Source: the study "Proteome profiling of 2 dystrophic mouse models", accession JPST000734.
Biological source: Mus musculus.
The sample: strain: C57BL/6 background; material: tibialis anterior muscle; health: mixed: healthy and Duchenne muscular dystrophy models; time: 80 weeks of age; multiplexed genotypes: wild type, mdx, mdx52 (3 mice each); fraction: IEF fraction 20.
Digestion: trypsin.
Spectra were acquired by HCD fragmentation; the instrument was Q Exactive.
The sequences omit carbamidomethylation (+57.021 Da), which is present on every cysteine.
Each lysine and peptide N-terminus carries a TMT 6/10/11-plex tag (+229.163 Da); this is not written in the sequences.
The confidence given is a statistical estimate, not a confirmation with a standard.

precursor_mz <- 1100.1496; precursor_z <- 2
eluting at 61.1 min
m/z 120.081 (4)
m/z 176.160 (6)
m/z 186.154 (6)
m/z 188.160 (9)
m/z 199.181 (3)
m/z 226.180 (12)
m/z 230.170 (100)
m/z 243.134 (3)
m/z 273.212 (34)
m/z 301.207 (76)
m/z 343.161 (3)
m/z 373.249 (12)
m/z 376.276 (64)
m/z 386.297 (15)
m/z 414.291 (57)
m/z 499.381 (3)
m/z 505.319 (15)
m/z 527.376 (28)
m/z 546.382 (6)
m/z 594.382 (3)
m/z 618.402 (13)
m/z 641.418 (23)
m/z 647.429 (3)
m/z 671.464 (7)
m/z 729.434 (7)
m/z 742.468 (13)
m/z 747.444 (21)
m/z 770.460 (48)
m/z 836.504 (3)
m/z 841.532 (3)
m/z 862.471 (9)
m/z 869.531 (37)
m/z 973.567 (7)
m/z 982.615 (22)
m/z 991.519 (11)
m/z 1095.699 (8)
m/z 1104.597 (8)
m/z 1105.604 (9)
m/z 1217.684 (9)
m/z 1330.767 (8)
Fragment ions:
  230.170 cleaved tag
  243.134 internal LE
  273.212 a1
  301.207 b1
  343.161 internal NEV
  376.276 y1
  386.297 a2
  414.291 b2
  499.381 a3
  505.319 y2
  527.376 b3
  618.402 y3
  641.418 b4
  729.434 y4-H2O
  742.468 a5
  747.444 y4
  770.460 b5
  841.532 a6
  862.471 y5
  869.531 b6
  982.615 b7
  991.519 y6
  1095.699 b8
  1104.597 y7
  1105.604 y7 13C
  1217.684 y8
  1330.767 y9
Candidate: ALLNEVIILEDELEK (prob. 99%)
Formula: C94[13C]8H173N19[15N]2O31
Calculated mass: 2198.2815 Da
Error: +1.4 ppm
From protein: Vezatin (Vezt, Q3ZK22)
Residues the ladder does not order: none